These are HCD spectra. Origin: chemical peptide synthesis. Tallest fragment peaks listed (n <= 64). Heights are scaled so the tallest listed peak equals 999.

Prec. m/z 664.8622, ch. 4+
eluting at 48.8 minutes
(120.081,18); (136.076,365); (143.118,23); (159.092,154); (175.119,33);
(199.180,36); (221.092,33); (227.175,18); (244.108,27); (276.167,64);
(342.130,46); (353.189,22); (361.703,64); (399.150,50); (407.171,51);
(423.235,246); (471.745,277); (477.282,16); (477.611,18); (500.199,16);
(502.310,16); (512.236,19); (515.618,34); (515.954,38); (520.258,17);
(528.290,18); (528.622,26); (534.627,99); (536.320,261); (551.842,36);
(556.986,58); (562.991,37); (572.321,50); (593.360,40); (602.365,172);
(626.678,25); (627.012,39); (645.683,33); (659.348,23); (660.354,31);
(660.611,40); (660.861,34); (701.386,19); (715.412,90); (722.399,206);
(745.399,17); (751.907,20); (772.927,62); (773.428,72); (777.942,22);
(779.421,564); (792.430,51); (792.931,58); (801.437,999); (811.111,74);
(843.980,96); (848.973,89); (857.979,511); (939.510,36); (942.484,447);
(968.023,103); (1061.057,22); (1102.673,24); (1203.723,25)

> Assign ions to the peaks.
120.081 imm(F)
136.076 imm(Y)
159.092 imm(W)
175.119 y1
199.180 II-CO internal
221.092 YG internal
227.175 II internal
244.108 GW internal
276.167 y2
342.130 PED internal
353.189 y5-NH3++
361.703 y5++
399.150 PEDG internal
407.171 YGW internal
423.235 y3
471.745 y7++
477.282 b14+++
502.310 b10++
512.236 PEDGI internal
515.618 b15+++
515.954 b15+++ M+1
520.258 IYGW internal
528.290 y8++
534.627 b16+++
536.320 y4
551.842 b11++
572.321 b17+++
593.360 b12-H2O++
602.365 b12++
626.678 b18+++
627.012 b18+++ M+1
645.683 b19+++
660.354 p-H2O++++
660.611 p-NH3++++
660.861 p-NH3++++ M+1
715.412 b14++
722.399 y5
745.399 b21+++
772.927 b15++
773.428 b15++ M+1
779.421 y6
792.430 b16-H2O++
792.931 b16-H2O++ M+1
801.437 b16++
848.973 b17-H2O++
857.979 b17++
939.510 b18++
942.484 y7
968.023 b19++
1061.057 b20++
1102.673 b11
1203.723 b12

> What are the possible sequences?
LAAKQGAHIIVTPEDGIYGWIFTR
P(correct): 99%

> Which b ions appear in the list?
b10, b11, b12, b14, b15, b16, b17, b18, b19, b20 and b21.